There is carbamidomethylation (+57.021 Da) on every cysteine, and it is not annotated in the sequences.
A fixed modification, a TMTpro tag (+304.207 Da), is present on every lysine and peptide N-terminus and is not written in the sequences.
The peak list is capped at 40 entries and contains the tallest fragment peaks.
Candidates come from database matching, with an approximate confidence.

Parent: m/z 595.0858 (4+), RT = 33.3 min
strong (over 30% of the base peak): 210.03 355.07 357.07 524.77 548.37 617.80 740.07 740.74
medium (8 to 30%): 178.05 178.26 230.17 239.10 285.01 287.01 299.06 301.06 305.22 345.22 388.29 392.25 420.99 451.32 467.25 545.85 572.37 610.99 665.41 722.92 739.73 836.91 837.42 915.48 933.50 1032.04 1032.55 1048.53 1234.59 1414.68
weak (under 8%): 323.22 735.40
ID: LRDEDDADYKPK
Confidence: 0.99
Also possible: none in contention
PTMs: only the fixed ones
Elemental formula: C86[13C]21H172N20[15N]6O33
Precursor error: +1.4 ppm
Protein: DNA topoisomerase 1 (Top1, Q04750)
Location: 141-152
Organism: Mus musculus
Observed mass: 2376.314 Da
Annotation:
  305.22 cleaved tag
  345.22 b(3)^2+
  451.32 y(1)
  467.25 b(5)^2+
  524.77 b(6)^2+
  548.37 y(2)
  572.37 y(4)^2+
  617.80 b(8)^2+
  665.41 y(6)^2+
  722.92 y(7)^2+
  915.48 b(10)^2+
  933.50 b(5)
  1048.53 b(6)
  1234.59 b(8)

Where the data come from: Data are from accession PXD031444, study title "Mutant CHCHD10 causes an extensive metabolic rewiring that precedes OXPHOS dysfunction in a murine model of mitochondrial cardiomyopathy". Sample source (organism): Mus musculus. The sample: material: heart. Protein cleavage by trypsin. The peptide ions were fragmented by HCD; the mass spectrometer was Orbitrap Fusion Lumos.